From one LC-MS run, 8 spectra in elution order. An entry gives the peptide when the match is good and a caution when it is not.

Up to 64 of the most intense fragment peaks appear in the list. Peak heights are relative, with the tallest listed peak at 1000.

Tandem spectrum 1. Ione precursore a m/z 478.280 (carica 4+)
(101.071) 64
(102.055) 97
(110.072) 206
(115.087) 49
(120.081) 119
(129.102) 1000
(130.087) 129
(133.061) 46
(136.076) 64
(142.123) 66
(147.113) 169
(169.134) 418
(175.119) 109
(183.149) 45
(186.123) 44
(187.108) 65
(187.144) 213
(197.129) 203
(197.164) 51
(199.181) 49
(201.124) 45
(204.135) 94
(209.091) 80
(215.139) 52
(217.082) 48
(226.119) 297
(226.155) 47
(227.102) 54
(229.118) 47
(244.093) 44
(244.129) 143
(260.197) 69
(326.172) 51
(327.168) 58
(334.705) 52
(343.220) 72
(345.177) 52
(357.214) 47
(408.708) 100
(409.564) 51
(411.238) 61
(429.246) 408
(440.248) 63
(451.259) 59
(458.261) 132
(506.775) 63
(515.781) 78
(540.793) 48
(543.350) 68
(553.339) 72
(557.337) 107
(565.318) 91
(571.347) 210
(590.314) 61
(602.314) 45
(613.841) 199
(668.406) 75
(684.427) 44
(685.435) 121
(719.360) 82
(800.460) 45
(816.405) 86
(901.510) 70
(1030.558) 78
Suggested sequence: LTDKILPVETDKKPQGK (99%)
Fragment ions: y1-H2O 129.102, y4 429.246, int. PQ 226.119, a2 187.144, b5 571.347, b2-H2O 197.129, y11^2 613.841, y1 147.113, int. DK 244.129, b4 458.261, y1-NH3 130.087, y6 685.435, y5 557.337, immonium E 102.055, y2 204.135, y10^2 565.318, y9 1030.558, y9^2 515.781, y6-NH3 668.406, b5-H2O 553.339, y6^2 343.220, y8 901.510, a5 543.350, y2-NH3 187.108, immonium Q 101.071, b4-H2O 440.248, y9-H2O^2 506.775, y4-H2O 411.238, y8^2 451.259, int. TDK-H2O 327.168, int. TDK 345.177, b2 215.139, y6-NH3^2 334.705, int. PVE 326.172, y11^3 409.564, int. TD 217.082, int. VE 229.118, int. KP 226.155, int. DKI 357.214, int. VE-CO 201.124, y7 800.460, b6 684.427, y2-H2O 186.123

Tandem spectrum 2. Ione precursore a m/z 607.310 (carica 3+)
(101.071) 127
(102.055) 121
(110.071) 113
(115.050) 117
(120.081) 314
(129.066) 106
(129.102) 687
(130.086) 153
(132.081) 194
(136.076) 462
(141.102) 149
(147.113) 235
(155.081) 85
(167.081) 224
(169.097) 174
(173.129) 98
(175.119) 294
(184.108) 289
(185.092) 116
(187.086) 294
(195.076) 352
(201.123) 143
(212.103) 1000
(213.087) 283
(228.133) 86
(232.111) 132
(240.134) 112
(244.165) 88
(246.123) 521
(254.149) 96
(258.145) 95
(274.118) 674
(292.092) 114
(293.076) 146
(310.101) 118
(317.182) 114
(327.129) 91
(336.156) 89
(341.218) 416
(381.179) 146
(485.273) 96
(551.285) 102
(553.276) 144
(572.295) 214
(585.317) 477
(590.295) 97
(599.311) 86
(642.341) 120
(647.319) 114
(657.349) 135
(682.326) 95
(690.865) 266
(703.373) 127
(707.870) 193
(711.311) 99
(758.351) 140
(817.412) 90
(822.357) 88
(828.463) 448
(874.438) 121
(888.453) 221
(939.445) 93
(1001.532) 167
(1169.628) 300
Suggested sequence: NPDIPNPALAQREEQK (90%)
Fragment ions: b2 212.103, y1-H2O 129.102, y10^2 585.317, b2-NH3 195.076, y10 1169.628, a2 184.108, y12^2 690.865, y1 147.113, y7 888.453, y8 1001.532, y1-NH3 130.086, immonium Q 101.071, immonium E 102.055, y11^2 642.341, b3-NH3 310.101, y2-NH3 258.145, b3 327.129, y6 817.412

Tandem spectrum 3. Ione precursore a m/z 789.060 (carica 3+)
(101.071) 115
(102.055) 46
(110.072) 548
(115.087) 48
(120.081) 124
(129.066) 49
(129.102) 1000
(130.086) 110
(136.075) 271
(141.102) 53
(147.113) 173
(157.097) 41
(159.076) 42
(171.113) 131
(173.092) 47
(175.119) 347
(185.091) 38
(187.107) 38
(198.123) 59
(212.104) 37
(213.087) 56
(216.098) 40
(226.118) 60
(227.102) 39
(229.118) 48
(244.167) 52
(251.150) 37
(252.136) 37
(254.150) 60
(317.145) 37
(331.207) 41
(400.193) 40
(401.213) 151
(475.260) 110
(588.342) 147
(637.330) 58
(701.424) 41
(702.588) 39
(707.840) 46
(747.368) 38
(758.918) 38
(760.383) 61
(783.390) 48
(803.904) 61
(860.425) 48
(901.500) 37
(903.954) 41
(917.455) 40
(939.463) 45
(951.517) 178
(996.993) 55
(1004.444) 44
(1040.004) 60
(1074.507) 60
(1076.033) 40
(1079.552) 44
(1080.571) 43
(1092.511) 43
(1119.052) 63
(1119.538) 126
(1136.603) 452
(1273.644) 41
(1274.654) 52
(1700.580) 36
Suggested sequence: KSASDASISSGTHGQYSILQTAR (90%)
Fragment ions: immonium H 110.072, y10 1136.603, y1 175.119, immonium Y 136.075, y8 951.517, y5 588.342, immonium Q 101.071, y4 475.260, y22^2 1119.052, b8 760.383, b12-H2O 1074.507, y20^2 1040.004, b2-H2O 198.123, y11^2 637.330, y11 13C 1274.654, precursor-NH3^3 783.390, int. TA 173.092, b15^2 707.840, b12 1092.511, int. SA 159.076, y6 701.424, y11 1273.644

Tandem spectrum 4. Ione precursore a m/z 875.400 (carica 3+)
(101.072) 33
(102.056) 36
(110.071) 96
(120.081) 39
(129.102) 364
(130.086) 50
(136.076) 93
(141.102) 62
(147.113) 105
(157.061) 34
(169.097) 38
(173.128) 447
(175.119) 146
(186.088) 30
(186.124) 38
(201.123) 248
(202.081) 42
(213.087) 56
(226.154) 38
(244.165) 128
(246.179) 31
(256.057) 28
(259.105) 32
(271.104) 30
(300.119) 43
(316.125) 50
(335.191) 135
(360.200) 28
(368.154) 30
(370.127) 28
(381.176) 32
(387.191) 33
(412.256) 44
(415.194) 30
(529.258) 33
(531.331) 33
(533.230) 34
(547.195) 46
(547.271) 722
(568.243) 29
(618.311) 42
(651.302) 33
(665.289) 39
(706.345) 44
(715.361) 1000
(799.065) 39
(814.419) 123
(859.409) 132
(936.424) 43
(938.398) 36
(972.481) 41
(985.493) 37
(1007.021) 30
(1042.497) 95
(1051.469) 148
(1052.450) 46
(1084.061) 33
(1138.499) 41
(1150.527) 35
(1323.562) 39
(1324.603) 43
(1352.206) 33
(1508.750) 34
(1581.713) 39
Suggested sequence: SLADYRTEDSNAGNSGGNVPAPDSTK at M+1 (70%) / SLADYRTEDSNAGN[+0.9840]SGGNVPAPDSTK (15%)
Fragment ions (top candidate): y7 715.361, y5 547.271, a2 173.128, y1-H2O 129.102, b2 201.123, b9 1051.469, y3 335.191, a3 244.165, y1 147.113, immonium Y 136.076, int. PA-CO 141.102, int. PD 213.087, int. GNSG 316.125, y1-NH3 130.086, b6 706.345, int. PDS 300.119, y6 618.311, int. SN 202.081, b10 1138.499, int. PA 169.097, y10 985.493, immonium E 102.056, y5-H2O 529.258, b4 387.191, int. PAPD 381.176, int. GNS 259.105, int. NA 186.088

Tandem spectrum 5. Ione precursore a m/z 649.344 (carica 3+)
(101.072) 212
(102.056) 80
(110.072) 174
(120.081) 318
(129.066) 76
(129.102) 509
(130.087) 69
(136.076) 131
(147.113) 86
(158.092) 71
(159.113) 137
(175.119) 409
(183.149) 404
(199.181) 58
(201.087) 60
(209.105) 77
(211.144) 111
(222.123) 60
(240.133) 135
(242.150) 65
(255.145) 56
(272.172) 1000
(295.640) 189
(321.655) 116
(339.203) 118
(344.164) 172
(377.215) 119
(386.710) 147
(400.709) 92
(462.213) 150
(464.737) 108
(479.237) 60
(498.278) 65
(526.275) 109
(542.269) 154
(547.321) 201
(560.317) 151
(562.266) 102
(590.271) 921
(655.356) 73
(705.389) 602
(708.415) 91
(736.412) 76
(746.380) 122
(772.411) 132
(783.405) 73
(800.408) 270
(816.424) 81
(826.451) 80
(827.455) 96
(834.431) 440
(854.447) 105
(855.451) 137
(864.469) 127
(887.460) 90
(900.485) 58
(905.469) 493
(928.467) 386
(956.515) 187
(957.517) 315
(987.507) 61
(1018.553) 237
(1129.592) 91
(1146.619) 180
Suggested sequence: RASM[+15.9949]QPIQIAEGTGITTR (99%)
Fragment ions: b5 590.271, y7 705.389, y9 905.469, y8 834.431, y1 175.119, int. PI-CO 183.149, b8 928.467, b7 800.408, y10 1018.553, immonium Q 101.072, y5 547.321, b5^2 295.640, y11 1146.619, b6^2 344.164, b4 462.213, a7 772.411, b8-CH4SO 864.469, y3 377.215, int. QPI 339.203, int. PI 211.144, b5-CH4SO 526.275, b8^2 464.737, b7^2 400.709, y11-NH3 1129.592, y9-H2O 887.460, y15^2 816.424, immonium E 102.056, b7-CH4SO 736.412, b3^2 158.092, int. IQ 242.150, int. AE 201.087

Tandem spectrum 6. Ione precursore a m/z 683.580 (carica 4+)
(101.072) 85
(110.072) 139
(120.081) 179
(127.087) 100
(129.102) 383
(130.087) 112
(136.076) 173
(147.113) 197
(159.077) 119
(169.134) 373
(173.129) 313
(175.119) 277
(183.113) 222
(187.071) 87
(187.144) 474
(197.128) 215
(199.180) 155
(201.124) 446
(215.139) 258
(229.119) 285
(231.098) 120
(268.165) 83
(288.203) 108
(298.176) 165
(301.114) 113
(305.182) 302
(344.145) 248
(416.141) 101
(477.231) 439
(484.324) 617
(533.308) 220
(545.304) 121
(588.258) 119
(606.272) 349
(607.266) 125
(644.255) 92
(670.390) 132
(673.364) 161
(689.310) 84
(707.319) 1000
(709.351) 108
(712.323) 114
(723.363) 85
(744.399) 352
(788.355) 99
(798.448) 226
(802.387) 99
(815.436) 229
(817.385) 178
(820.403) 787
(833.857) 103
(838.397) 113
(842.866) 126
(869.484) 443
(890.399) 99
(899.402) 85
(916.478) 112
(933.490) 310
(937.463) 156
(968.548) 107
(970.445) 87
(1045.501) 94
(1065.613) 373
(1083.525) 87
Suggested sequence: LDDANDAGGKHSLEC[+57.0215]TLILTEGDSAK at M+1 (90%)
Fragment ions: y7 707.319, y8 820.403, int. TL-CO 187.144, a2 201.124, y5 477.231, y1-H2O 129.102, y6 606.272, y9 933.490, y3 305.182, b2 229.119, int. TL 215.139, b3 344.145, int. TL-H2O 197.128, y1 147.113, immonium H 110.072, b16^2 842.866, int. TE 231.098, int. SA 159.077, y6-H2O 588.258, b14^2 712.323, int. DAN 301.114, y1-NH3 130.087, b16-H2O^2 833.857, int. DDAN 416.141, y8-H2O 802.387, b17-H2O^2 890.399, b6 644.255, int. DA 187.071, b17^2 899.402, y7-H2O 689.310

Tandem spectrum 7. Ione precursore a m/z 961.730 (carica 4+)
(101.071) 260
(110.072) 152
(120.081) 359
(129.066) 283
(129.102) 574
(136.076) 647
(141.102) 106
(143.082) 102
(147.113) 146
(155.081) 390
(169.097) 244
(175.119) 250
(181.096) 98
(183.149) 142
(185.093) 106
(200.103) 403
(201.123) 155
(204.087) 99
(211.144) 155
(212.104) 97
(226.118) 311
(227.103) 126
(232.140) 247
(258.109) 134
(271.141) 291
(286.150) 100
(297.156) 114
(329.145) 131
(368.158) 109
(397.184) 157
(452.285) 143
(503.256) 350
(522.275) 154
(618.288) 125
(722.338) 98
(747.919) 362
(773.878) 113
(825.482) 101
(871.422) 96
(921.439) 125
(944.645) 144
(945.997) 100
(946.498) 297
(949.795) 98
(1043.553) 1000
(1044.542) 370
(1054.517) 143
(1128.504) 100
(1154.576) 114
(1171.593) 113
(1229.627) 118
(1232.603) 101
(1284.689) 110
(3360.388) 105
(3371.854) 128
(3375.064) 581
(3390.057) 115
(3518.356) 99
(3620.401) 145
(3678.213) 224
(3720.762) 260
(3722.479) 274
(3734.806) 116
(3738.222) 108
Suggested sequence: GAAAADLLSSSPESQHGGTQSPGGGQPLLQPTKVDAAEGR at M+1 (90%)
Fragment ions: y10 1043.553, b3 200.103, y21-H2O^2 1044.542, y14^2 747.919, y5 503.256, y9 946.498, b4 271.141, b2 129.066, a2 101.071, y1 175.119, y2 232.140, int. PGGGQ 397.184, y10^2 522.275, immonium H 110.072, int. QPLL 452.285, int. AAD 258.109, int. AAAD 329.145, y6 618.288, y25^2 1229.627, y11-NH3 1154.576, y11 1171.593, y12 1284.689, y19^2 945.997, y3^2 181.096, int. PGG 212.104

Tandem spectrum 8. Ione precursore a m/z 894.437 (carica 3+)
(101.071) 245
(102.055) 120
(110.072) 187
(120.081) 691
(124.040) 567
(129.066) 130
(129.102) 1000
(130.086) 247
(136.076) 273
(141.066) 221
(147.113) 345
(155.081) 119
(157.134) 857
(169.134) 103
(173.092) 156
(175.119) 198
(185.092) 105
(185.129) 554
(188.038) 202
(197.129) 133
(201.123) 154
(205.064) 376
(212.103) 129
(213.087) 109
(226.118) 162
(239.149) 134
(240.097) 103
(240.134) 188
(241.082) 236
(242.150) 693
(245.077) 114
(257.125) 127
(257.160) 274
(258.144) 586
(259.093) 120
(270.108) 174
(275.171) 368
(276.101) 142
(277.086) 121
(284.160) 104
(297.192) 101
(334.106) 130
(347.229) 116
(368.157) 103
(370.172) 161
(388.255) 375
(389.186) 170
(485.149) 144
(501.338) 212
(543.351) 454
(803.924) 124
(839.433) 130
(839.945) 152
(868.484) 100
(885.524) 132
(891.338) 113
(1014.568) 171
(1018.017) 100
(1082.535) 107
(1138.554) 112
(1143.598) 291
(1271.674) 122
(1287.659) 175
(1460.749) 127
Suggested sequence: LAGM[+15.9949]EEEDLAFSTKEEQQQLLQK (99%)
Fragment ions: y1-H2O 129.102, a2 157.134, b3 242.150, immonium F 120.081, y2-NH3 258.144, b2 185.129, int. GM[+15.9949] 205.064, y3 388.255, y2 275.171, y1 147.113, y9 1143.598, y2-H2O 257.160, y1-NH3 130.086, immonium Q 101.071, int. EE-H2O 241.082, y4 501.338, y8 1014.568, b4 389.186, int. AGM[+15.9949] 276.101, y7 885.524, int. GM[+15.9949]E 334.106, y14^2 839.433, int. AG 129.066, int. QQ 257.125, y13^2 803.924, int. M[+15.9949]E 277.086, immonium E 102.055, int. EE 259.093, int. ED 245.077, b8 891.338, y19-NH3^2 1138.554, y18^2 1082.535, y7-NH3 868.484, y17^2 1018.017

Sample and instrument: Sample origin: Homo sapiens. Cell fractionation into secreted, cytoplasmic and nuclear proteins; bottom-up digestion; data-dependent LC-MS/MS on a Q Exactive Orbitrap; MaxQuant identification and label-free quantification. Experimental condition: strain: primary human umbilical vein endothelial cells (HUVEC); material: cells; extract: nuclear protein fraction; treatment: untreated control; method: Q Exactive, data-dependent label-free. Peptides were produced with trypsin as the protease. Fragmentation mode: HCD.